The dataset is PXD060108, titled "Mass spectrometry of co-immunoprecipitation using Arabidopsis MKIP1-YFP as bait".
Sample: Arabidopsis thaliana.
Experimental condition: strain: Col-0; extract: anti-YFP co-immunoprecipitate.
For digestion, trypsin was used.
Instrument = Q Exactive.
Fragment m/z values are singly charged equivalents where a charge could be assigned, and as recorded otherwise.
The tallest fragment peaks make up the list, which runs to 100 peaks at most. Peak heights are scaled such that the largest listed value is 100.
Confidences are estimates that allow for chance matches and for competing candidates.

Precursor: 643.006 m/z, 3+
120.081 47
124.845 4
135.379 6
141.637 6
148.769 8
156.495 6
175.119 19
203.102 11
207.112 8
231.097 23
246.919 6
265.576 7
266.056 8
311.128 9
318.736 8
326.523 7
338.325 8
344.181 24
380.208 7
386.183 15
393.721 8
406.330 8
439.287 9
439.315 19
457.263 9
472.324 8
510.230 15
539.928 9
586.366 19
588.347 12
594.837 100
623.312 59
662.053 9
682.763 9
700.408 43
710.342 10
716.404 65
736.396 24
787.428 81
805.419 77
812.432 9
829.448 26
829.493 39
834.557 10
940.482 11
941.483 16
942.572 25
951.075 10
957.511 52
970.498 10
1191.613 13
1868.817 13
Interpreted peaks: 175.119 -> y(1)+ +R, 472.324 -> y(4)+ +AII, 586.366 -> y(5)+ +N, 700.408 -> y(6)+ +N, 829.448 -> y(7)+ +E, 957.511 -> y(8)+ +Q, 1191.613 -> y(10)+ +SF, 510.230 -> b(5)+, 623.312 -> b(6)+ +I, 736.396 -> b(7)+ +I, 970.498 -> b(9)+ +SF, 812.432 -> y(7)-NH3+, 940.482 -> y(8)-NH3+, 805.419 -> b(8)-H2O+, 120.081 -> F immonium
Leading candidate: LSHGDIISFQENNAIIR [very strong]
PTMs: none
Calculated monoisotopic mass: 1925.9959 Da
Matched intensity: 41%
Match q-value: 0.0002
Precursor neutral mass: 1925.996 Da